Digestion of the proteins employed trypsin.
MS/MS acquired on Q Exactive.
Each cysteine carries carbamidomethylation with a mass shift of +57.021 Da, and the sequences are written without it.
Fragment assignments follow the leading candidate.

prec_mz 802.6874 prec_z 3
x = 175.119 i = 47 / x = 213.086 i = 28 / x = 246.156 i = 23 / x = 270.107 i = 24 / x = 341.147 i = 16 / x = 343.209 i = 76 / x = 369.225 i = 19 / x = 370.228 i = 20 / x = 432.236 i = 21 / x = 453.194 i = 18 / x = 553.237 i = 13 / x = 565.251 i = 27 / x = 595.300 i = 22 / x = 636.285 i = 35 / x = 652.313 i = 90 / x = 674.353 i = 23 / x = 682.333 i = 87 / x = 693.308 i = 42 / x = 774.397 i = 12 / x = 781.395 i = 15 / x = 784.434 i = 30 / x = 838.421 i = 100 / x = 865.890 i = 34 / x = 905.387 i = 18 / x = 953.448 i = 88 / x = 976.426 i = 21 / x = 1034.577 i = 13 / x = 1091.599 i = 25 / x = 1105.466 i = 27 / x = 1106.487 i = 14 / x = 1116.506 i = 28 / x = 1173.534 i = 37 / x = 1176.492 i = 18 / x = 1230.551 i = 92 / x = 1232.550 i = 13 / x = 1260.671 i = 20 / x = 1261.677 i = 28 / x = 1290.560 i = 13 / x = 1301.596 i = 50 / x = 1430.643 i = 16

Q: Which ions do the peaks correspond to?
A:
* 175.119 = y1 +R
* 246.156 = y2 +A
* 432.236 = y3 +W
* 595.300 = y4 +Y
* 682.333 = y5 +S
* 781.395 = y6 +V
* 838.421 = y7 +G
* 953.448 = y8 +D
* 1116.506 = y9 +Y
* 1173.534 = y10 +G
* 1230.551 = y11 +G
* 1301.596 = y12 +A
* 1430.643 = y13 +E
* 1106.487 = y22++
* 565.251 = b6
* 636.285 = b7 +A
* 693.308 = b8 +G
* 905.387 = b10 +PD
* 453.194 = b10++
* 976.426 = b11 +A
* 1105.466 = b12 +E
* 553.237 = b12++
* 1176.492 = b13 +A
* 1290.560 = b15 +GG
* 213.086 = internal-PD
* 270.107 = internal-GPD
* 341.147 = internal-AGPD

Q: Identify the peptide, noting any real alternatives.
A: GHGQGQAGPDAEAGGYDGVSYWAR
P(correct): 0.99
Lower-ranked matches: n/a

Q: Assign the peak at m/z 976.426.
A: That peak, m/z 976.426, is b11: the first 11 residues (GHGQGQAGPDA), charge 1+.

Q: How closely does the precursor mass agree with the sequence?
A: Error -0.7 ppm vs. calculated m/z 802.6880.